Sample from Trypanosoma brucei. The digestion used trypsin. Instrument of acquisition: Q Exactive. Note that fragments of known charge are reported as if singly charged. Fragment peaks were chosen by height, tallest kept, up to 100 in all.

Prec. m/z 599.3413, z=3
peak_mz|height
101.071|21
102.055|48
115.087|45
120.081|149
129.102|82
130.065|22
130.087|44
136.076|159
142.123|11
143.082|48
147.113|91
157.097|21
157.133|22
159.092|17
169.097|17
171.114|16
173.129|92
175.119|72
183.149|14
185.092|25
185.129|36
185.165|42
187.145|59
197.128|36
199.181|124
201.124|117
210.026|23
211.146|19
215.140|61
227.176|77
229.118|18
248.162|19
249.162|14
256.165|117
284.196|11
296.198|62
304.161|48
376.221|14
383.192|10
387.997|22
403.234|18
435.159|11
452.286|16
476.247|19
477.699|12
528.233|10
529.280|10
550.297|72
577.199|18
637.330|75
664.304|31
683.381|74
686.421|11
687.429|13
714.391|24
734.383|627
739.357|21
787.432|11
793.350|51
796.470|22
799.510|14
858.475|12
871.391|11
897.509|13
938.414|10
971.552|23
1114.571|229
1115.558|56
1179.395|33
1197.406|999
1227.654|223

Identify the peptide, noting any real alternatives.
AAILTVIGC(+57.02)TLGHIQTK - secure

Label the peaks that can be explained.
{"imm Q": 101.071, "a_2": 115.087, "y_1-H2O": 129.102, "y_1-NH3": 130.087, "b_2": 143.082, "y_1": 147.113, "y_2": 248.162, "b_3": 256.165, "y_3": 376.221, "b_5-H2O": 452.286, "y_9²⁺": 529.280, "y_6": 683.381, "y_13²⁺": 714.391, "y_7": 796.470, "y_8": 897.509, "y_10": 1114.571, "y_11": 1227.654}

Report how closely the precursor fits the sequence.
The theoretical value, m/z 599.3415, yields a relative error of -0.3 ppm.

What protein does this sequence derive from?
CSN8/PSMD8/EIF3K domain-containing protein (Tb11.01.7070, Q381P3), residues 120 to 136.

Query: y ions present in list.
y1, y2, y3, y6, y7, y8, y9, y10, y11 and y13.